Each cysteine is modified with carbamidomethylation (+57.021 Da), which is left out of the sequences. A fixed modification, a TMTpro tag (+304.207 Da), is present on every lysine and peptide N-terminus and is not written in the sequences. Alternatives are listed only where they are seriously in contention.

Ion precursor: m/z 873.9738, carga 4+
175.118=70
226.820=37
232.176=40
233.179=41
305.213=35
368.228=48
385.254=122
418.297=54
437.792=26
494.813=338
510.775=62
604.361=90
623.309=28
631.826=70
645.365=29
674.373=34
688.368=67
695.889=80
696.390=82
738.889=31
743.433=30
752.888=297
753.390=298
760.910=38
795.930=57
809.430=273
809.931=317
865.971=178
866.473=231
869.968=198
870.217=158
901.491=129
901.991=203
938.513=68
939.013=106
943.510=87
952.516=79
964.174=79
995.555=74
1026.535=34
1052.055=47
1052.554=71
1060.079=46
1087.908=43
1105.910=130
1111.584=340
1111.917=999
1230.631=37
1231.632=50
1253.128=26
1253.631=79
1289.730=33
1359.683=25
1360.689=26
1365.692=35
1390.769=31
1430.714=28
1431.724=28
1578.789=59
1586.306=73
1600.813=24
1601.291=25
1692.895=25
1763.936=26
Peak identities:
- y1, 175.118
- whole tag, 305.213
- y3-NH3, 368.228
- y3, 385.254
- b1, 418.297
- y5++, 437.792
- y6++, 494.813
- b6++, 510.775
- b3, 604.361
- b8-NH3++, 623.309
- b8++, 631.826
- y8++, 645.365
- b9++, 688.368
- y9++, 695.889
- y9++ isotope, 696.390
- b4-NH3, 743.433
- b10++, 752.888
- b10++ isotope, 753.390
- y11++, 795.930
- b11++, 809.430
- b11++ isotope, 809.931
- b12++, 865.971
- b12++ isotope, 866.473
- b13++, 901.491
- b13++ isotope, 901.991
- y14++, 938.513
- y14++ isotope, 939.013
- b14-NH3++, 943.510
- b16++, 1052.055
- b16++ isotope, 1052.554
- b19++, 1253.128
- y8, 1289.730
- y9, 1390.769
- b11-NH3, 1600.813
Peptide candidates:
* IADRMEQNLELLATAETWDNGKPIR | 0.99
Modifications: only the fixed ones | Molecular formula: C140[13C]14H252N38[15N]4O47S | Precursor error: -0.9 ppm | Share of listed intensity explained: 56% | Backbone bonds with an ion: 16 of 24 | Precursor neutral mass: 3491.866 Da

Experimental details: Peptides were generated by digestion with trypsin. Instrument = Orbitrap Fusion Lumos.